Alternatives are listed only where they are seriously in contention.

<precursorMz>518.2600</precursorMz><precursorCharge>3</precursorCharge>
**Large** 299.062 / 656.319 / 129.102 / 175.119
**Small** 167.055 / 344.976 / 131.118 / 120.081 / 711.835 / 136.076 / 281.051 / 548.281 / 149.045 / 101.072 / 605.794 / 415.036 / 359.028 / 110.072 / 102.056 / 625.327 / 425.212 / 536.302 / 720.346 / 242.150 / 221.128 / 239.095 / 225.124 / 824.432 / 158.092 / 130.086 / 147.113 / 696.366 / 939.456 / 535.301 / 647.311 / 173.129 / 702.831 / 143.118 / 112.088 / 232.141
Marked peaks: 175.119: y1, 425.212: y3, 625.327: y5, 696.366: y6, 824.432: y8, 939.456: y9, 548.281: y10^2, 605.794: y11^2, 656.319: y12^2, 720.346: y13^2, 242.150: b2, 158.092: y1-NH3, 647.311: y12-H2O^2, 711.835: y13-NH3^2, 225.124: b2-NH3, 101.072: imm Q, 112.088: imm R-NH3, 136.076: imm Y
Proposed peptide: LQTN[Deamidated]RDGAASLSYR, high
Mods: deamidation on N4 | Elemental formula: C64H105N21O24 | Calculated monoisotopic mass: 1551.7641 Da | Error: -3.8 ppm | Explained intensity: 40% | Bonds covered: 10 of 13 | From protein: Nuclear pore membrane glycoprotein 210 (NUP210, Q8TEM1) | Location: 1308-1321 | Species: Homo sapiens | Measured neutral mass: 1551.758 Da | Residues the ladder does not order: G7-A8, S10-L11, S12-Y13

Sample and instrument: The sample was sourced from Homo sapiens. Conditions of this sample: material: peripheral blood mononuclear cells; treatment: untreated control; extract: nuclear proteins; method: Q Exactive LC-MS/MS. Enzymatic digestion was performed using trypsin. Fragmented by HCD.